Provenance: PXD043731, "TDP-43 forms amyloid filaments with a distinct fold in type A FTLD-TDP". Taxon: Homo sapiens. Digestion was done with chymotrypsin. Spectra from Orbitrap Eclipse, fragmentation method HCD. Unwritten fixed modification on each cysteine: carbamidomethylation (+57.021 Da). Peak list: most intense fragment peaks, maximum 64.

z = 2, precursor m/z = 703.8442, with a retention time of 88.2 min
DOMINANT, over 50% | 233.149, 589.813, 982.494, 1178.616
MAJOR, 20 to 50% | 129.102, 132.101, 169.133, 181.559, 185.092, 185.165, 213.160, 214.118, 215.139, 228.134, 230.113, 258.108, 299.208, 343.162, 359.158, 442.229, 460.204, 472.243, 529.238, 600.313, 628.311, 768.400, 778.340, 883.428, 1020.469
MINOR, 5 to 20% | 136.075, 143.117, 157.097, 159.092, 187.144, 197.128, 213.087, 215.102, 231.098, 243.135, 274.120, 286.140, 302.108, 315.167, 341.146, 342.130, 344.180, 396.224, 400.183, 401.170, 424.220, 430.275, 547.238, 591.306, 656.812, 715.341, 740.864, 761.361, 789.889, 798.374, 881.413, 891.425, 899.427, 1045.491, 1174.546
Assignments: y2 = 233.149 | y1 = 132.101 | b5 = 442.229 | b6 = 628.311 | int(GGLD) = 343.162 | b3 = 214.118 | int(TQE) = 359.158 | a6 = 600.313 | y4-H2O = 472.243 | int(TTQE) = 460.204 | a2 = 129.102 | y2-H2O = 215.139 | int(GGL) = 228.134 | int(GLD) = 286.140 | b2 = 157.097 | b10 = 1045.491 | b9-H2O = 899.427 | b8-H2O = 798.374 | Imm-W = 159.092 | y7-H2O = 761.361 | b7 = 715.341 | b11 = 1174.546 | y3-H2O = 344.180 | b5-H2O = 424.220 | int(TQE-H2O) = 341.146
Sequence: VGGLDWSTTQETL
Conf.: 0.99
Elemental formula: C61H95N15O23
Source protein: DAZ-associated protein 1 (DAZAP1, Q96EP5)
Neutral mass: 1405.674 Da
Order not fixed by the main ion series: V1-G2, L4-D5, T8-Q10
Likely interfering peptide: TSNKSMEIEVLVDADPVVDSSQKRY, 4+, precursor 703.35. Ions: y6 = 768.400 | b7 = 778.340 | y7 = 883.428 | b8 = 891.425 | y8 = 982.494 | b9 = 1020.469 | y10 = 1178.616